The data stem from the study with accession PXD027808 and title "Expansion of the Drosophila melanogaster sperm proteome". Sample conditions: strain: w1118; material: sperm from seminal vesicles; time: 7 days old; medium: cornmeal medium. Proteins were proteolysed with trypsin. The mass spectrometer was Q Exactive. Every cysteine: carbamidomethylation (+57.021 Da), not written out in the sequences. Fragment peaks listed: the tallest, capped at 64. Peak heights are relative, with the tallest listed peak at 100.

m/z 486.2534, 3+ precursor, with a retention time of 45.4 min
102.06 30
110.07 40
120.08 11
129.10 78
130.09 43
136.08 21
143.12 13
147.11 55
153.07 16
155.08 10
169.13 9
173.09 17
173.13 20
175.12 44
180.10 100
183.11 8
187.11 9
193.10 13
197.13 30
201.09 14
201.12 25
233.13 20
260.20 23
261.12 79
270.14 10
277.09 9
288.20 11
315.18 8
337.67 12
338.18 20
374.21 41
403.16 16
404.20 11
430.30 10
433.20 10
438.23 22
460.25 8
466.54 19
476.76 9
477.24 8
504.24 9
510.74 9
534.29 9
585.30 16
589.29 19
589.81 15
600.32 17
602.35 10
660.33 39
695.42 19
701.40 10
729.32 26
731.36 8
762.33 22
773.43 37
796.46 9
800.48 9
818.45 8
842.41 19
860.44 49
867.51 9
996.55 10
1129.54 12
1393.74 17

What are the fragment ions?
ion	m/z
Imm-E	102.06
Imm-H	110.07
y1-H2O	129.10
y1-NH3	130.09
y1	147.11
b2-CH4SO	197.13
a2	233.13
y2	260.20
b2	261.12
y4	430.30
y10²⁺	534.29
y11-H2O²⁺	589.81
y6	695.42
b7	762.33
y7	796.46
y8	867.51
y9	996.55

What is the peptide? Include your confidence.
LM(+15.99)EAEATHQGLLK
Conf.: almost certain

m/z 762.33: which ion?
The ion b7 accounts for m/z 762.33: the first 7 residues (LMEAEAT), charge 1+.

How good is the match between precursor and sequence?
Calc. m/z 486.2537, error -0.5 ppm.

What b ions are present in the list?
b2 and b7.

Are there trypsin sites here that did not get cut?
The peptide contains none.